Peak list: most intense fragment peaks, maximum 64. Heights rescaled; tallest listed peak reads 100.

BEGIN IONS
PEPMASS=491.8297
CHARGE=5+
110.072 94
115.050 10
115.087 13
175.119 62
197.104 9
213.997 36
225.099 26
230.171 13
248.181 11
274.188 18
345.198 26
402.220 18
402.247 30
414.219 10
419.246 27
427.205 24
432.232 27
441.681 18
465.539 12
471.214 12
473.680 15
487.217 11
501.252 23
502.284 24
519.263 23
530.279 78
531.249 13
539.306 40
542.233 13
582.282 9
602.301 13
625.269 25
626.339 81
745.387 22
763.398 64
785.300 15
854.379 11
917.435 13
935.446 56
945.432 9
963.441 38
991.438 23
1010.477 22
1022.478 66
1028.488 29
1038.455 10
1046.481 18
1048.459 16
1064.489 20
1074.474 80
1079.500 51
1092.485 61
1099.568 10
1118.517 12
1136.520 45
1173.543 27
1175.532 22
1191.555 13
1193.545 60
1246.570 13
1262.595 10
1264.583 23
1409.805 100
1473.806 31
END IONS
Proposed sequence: (tmt)-DSSTM(ox)SHTVAGGGSGDHSHQVR
Match probability: 99%
Mods: a TMT 6/10/11-plex tag on the N-terminus and oxidation on M5
Molecular formula: C94[13C]4H156N33[15N]O38S
Calculated mass: 2454.1145 Da
Precursor error: -1.0 ppm
Source protein: Protein kinase C iota type (PRKCI, P41743)
Location: 6-27
Measured neutral mass: 2454.112 Da
Peak assignments: 110.072 (Imm-H), 115.050 (int. GG), 175.119 (y1), 197.104 (int. SH-CO), 225.099 (int. SH), 230.171 (whole tag), 274.188 (y2), 345.198 (b1), 402.247 (y3), 414.219 (b2-H2O), 432.232 (b2), 487.217 (b7-H2O^2), 501.252 (b3-H2O), 519.263 (b3), 531.249 (y10-H2O^2), 539.306 (y4), 602.301 (b4-H2O), 626.339 (y5), 745.387 (y6-H2O), 763.398 (y6), 854.379 (b6), 917.435 (y8-H2O), 935.446 (y8), 963.441 (a7), 991.438 (b7), 1022.478 (y9), 1028.488 (b8-CH4SO), 1064.489 (a8), 1074.474 (b8-H2O), 1079.500 (y10), 1092.485 (b8), 1118.517 (y11-H2O), 1136.520 (y11), 1173.543 (b9-H2O), 1175.532 (y12-H2O), 1191.555 (b9), 1193.545 (y12), 1246.570 (y13-H2O), 1262.595 (b10), 1264.583 (y13)

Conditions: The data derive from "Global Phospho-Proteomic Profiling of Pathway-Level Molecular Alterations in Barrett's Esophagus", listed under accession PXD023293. In terms of species, the sample is from Homo sapiens. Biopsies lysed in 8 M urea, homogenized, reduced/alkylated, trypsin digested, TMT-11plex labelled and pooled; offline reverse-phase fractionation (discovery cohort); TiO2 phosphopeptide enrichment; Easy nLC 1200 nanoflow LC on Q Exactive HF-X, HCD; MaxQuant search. Protease for the digest: trypsin. Data acquired on Q Exactive HF-X. Processing: isotope clusters collapsed and converted to charge 1; other peaks left as measured.